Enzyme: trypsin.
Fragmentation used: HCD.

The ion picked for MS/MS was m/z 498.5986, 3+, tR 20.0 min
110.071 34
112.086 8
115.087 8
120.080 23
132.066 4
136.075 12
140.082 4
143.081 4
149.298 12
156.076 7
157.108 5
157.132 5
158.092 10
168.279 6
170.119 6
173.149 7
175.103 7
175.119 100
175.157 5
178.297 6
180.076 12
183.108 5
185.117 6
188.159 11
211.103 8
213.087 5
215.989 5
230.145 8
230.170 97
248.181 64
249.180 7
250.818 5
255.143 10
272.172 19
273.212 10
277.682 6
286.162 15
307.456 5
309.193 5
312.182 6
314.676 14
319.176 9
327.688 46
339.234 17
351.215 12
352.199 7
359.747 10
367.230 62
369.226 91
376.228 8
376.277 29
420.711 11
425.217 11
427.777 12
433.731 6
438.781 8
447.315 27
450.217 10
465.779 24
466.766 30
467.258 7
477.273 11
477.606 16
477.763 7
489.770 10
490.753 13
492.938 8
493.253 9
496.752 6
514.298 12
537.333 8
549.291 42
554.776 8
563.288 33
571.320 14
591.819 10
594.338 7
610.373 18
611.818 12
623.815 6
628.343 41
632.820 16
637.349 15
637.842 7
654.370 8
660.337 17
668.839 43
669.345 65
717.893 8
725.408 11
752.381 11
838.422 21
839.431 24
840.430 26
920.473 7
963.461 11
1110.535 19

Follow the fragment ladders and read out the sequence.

A neutral mass of 1492.774 Da follows from the precursor at m/z 498.5986 with charge 3+.

y ladder, read from the C-terminal end, beginning with water plus a proton (19.018):
y1 175.119: +156.101 = R
y2 272.172: +97.053 = P
y3 369.226: +97.054 = P
y5 654.370: +285.144 = a gap that could be E + R, or V + W
Delta (MH+ - last y): 839.41 = an unresolved gap

Beginning at a proton (1.007), read the b ions from the N-terminus:
b1 367.230: +366.223 = H with the terminal +229.16
b2 514.298: +147.068 = F
b3 571.320: +57.022 = G
b4 628.343: +57.023 = G
b6 840.430: +212.087 = a gap that could be D + P

These singly charged ions give only part of the sequence: [+229.1629]-HFGG<212.087><285.144>PPR.

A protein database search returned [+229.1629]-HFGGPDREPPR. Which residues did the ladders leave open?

- PD: calculated 212.080, observed 212.087
- RE: calculated 285.144, observed 285.144
The whole peptide comes to 1492.774 Da, against 1492.774 measured.

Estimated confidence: 0.99
Explained peaks:
immonium H	110.071
immonium R-17	112.086
immonium F	120.080
y1-18	157.108
y1-17	158.092
y1	175.119
y3^2	185.117
internal PD	213.087
cleaved tag	230.170
y2-17	255.143
y2	272.172
b3^2	286.162
b4^2	314.676
y5-17^2	319.176
y5^2	327.688
a1	339.234
y3-18	351.215
y3-17	352.199
b1	367.230
y3	369.226
b6^2	420.711
y7-17^2	425.217
y7^2	433.731
y9^2	490.753
b2	514.298
b8-17^2	554.776
b8^2	563.288
b3	571.320
b9^2	611.818
b4	628.343
y5-17	637.349
y5	654.370
b10^2	660.337
y6-17	752.381
b6	840.430
y9-17	963.461
y10-17	1110.535